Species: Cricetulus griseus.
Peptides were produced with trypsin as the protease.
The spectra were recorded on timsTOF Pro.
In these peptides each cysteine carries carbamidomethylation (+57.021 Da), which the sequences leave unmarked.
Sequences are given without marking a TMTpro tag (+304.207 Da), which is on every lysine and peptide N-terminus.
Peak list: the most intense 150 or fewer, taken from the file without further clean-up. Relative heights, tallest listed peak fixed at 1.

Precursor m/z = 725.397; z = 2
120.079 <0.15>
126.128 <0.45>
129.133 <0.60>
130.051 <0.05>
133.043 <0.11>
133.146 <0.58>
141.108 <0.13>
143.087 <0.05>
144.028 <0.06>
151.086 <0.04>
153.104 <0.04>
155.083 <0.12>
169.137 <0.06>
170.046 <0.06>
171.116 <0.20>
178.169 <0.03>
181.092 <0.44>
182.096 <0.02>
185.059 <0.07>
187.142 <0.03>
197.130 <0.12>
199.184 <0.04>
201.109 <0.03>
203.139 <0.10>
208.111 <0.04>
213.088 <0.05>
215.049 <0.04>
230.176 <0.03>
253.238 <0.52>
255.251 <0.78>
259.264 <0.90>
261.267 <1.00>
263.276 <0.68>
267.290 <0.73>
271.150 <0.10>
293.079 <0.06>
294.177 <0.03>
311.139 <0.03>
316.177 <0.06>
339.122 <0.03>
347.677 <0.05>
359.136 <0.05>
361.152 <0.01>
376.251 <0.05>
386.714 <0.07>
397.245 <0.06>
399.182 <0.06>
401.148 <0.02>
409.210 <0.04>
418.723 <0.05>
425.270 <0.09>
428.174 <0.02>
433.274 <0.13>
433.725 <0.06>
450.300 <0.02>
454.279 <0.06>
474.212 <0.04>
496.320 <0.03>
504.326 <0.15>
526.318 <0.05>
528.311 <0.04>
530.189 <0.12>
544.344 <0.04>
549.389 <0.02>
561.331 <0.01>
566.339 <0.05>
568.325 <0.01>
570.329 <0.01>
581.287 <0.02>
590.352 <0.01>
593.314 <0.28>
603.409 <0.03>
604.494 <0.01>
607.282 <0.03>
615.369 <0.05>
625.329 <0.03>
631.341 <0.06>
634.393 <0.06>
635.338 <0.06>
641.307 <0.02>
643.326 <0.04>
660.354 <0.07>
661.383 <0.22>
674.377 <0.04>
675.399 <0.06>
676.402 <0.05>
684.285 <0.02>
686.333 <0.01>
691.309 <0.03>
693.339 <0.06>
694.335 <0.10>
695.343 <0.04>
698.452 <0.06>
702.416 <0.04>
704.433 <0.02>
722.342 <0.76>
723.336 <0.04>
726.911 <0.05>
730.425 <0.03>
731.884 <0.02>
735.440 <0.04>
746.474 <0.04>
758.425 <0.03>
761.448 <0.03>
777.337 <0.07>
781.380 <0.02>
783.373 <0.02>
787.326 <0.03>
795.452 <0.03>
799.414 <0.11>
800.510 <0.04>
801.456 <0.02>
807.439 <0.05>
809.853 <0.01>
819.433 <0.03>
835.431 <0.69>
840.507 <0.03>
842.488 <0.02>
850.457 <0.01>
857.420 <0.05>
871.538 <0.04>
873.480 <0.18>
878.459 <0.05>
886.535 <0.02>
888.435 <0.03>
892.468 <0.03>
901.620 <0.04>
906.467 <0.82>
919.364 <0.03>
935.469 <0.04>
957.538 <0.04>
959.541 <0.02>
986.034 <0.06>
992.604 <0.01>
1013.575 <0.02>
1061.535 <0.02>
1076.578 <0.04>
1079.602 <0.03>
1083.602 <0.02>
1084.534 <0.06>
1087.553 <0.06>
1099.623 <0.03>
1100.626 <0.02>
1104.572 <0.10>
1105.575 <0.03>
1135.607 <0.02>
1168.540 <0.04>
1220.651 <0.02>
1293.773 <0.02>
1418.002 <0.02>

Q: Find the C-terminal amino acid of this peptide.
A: It is threonine (T).

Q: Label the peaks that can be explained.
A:
y_5+: 544.34
y_6+: 615.37
b_1+: 433.27
b_2+: 593.31
b_3+: 722.34
b_4+: 835.43
b_5+: 906.47
b_7+: 1104.57
y_5-H2O+: 526.32
b_7-NH3+: 1087.55
a_4+: 807.44
a_7+: 1076.58
immonium C(cam): 133.04
reporter ion: 126.13
reporter ion: 129.13
reporter ion: 133.15
b_7+ isotope: 1105.58

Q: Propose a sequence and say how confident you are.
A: QCELAPTLLT (95%)

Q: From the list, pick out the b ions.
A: b1, b2, b3, b4, b5 and b7.

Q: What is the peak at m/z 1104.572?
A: The peak at m/z 1104.572 comes from b_7+, that is, the first 7 residues (QCELAPT), charge 1+.

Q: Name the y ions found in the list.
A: y5 and y6.